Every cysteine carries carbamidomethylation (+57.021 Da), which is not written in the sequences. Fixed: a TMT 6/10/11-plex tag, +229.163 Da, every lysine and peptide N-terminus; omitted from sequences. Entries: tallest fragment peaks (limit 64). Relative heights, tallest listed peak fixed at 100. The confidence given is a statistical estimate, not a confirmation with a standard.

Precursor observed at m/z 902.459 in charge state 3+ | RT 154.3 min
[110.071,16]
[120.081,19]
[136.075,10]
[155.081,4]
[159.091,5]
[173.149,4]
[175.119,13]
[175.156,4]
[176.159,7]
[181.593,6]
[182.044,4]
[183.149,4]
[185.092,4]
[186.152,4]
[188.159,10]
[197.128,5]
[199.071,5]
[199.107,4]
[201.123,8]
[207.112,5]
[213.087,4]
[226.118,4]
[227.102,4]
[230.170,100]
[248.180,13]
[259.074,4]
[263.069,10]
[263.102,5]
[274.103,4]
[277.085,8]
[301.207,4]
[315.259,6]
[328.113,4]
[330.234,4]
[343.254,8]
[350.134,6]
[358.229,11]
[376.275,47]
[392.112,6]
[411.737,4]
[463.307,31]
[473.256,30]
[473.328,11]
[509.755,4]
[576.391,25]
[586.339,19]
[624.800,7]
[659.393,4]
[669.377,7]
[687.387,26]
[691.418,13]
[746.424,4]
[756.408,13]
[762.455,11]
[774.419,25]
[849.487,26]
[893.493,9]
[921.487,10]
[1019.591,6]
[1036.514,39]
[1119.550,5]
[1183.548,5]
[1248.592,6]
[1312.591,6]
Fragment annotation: 230.170 cleaved tag | 376.275 y(1) | 1036.514 b(7) | 463.307 y(2) | 473.256 b(2) | 687.387 b(4) | 849.487 y(6) | 576.391 y(3) | 774.419 b(5) | 586.339 b(3) | 120.081 F immonium | 756.408 b(5)-H2O | 691.418 y(4) | 762.455 y(5) | 358.229 b(1) | 921.487 b(6) | 263.069 int. DM(ox) | 893.493 a(6) | 201.123 int. LS | 277.085 int. M(ox)E | 669.377 b(4)-H2O | 392.112 int. DM(ox)E | 1312.591 b(9) | 1019.591 y(8) | 1248.592 b(9)-CH4SO | 350.134 int. SFD | 263.102 int. FD | 1119.550 b(8)-CH4SO | 1183.548 b(8) | 746.424 a(5) | 274.103 int. SAD | 659.393 a(4) | 330.234 a(1) | 259.074 int. M(ox)E-H2O
Rank 1: QDLTSFDM(ox)ELSSSGISADLSK
Reliability: 99%
Modifications: oxidation on M8; Elemental formula: C109[13C]8H191N25[15N]2O43S; Explained intensity: 75%; Cleavages seen: 16 of 20; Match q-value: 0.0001; Order not fixed by the main ion series: L10-S13, G14-I15

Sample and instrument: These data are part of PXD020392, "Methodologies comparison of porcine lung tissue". Sample: Sus scrofa domesticus. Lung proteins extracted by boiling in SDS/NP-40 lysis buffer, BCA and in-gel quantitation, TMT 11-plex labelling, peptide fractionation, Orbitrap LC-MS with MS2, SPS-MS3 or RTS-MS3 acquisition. Sample conditions: material: lung tissue; tmt mix: control and hydrogen sulfide inhalation lung samples; fraction: fraction 4. Cleaved with trypsin. Acquisition details: instrument Orbitrap Fusion Lumos, fragmentation HCD.